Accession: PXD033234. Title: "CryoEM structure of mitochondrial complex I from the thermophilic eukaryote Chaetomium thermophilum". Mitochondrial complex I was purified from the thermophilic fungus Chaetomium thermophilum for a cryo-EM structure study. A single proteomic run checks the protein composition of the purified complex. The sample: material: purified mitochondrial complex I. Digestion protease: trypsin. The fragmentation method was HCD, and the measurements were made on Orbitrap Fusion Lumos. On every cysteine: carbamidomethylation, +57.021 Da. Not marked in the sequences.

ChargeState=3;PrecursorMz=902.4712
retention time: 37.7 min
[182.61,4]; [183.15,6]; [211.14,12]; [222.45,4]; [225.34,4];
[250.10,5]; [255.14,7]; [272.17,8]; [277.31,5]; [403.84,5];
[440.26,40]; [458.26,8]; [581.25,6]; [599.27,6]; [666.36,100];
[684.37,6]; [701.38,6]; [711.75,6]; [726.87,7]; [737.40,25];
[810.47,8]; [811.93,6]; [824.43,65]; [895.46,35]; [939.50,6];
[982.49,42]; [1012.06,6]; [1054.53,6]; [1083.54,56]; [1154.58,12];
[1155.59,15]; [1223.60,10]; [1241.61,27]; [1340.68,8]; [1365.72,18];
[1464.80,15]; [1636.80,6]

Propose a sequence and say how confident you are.
VKSELGPVEDTPLVSATSASAPEPAPR
How sure: very strong

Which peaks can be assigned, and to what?
y2 +PR (272.17) | y4 +PA (440.26) | y6 +PE (666.36) | y7 +A (737.40) | y8 +S (824.43) | y9 +A (895.46) | y10 +S (982.49) | y11 +T (1083.54) | y12 +A (1154.58) | y13 +S (1241.61) | y14 +V (1340.68) | b8 (810.47) | b9 +E (939.50) | b10 +D (1054.53) | b11 +T (1155.59) | b13 +PL (1365.72) | b14 +V (1464.80) | b16(2+) +SA (811.93) | y2-NH3 (255.14) | y13-H2O (1223.60) | b2-NH3 (211.14) | KSEL internal (458.26)

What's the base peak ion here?
The ion y6 accounts for m/z 666.36: the last 6 residues (PEPAPR), charge 1+.

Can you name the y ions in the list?
y2, y4, y6, y7, y8, y9, y10, y11, y12, y13 and y14.